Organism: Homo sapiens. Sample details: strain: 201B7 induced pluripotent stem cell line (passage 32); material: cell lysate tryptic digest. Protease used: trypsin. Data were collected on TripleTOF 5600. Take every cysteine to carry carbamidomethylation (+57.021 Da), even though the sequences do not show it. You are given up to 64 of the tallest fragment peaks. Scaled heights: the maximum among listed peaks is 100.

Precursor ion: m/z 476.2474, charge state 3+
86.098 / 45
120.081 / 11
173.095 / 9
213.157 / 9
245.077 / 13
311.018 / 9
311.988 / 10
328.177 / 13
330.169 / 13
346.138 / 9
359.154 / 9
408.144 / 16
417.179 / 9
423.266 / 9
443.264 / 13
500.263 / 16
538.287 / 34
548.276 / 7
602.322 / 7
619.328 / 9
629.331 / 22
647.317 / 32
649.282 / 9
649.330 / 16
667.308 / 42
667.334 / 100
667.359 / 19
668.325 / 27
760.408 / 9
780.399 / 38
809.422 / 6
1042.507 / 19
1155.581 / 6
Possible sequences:
- TAVLDFIEDYLK	99%
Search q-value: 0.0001
Protein match: Syntaxin-18 (STX18, Q9P2W9)
Residues: 132-143
Protein's organism: Homo sapiens
Neutral mass: 1425.720 Da
Marked peaks:
667.334	y(5)
86.098	immonium L/I
780.399	y(6)
538.287	y(4)
629.331	b(6)-H2O
1042.507	y(8)
500.263	b(5)
649.330	y(5)-H2O
245.077	ED internal
120.081	immonium F
619.328	y(10)-NH3 2+
173.095	b(2)
423.266	y(3)
1155.581	y(9)